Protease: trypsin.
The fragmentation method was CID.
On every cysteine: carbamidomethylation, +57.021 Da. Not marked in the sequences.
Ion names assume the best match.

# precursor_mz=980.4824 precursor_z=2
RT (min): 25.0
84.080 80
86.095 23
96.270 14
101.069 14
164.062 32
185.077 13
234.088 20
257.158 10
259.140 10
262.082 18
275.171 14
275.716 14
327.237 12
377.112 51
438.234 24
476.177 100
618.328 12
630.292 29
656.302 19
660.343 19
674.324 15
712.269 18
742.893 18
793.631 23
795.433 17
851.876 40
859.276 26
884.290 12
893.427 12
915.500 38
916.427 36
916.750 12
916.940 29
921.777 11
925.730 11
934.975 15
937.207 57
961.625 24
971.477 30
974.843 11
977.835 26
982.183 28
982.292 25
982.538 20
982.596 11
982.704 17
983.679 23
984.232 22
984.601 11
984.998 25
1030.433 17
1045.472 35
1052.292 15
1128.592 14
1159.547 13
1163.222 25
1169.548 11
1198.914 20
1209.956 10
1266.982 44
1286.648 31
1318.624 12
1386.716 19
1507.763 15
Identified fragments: 275.171 = y2+; 438.234 = y3+; 795.433 = y6+; 1045.472 = y8+; 1286.648 = y10+; 742.893 = y12++; 262.082 = b2+; 377.112 = b3+; 476.177 = b4+; 674.324 = b6+; 915.500 = b8+; 656.302 = b6-H2O+; 234.088 = a2+; 971.477 = p-H2O++; 327.237 = internal VVK; 84.080 = immonium K-NH3; 86.095 = immonium L/I
Matches:
1. TCDVVVKLPDMILYQK with a calcium ion in place of two protons (+37.947 Da) (unlocalised), probability 90%
Observed mass: 1958.950 Da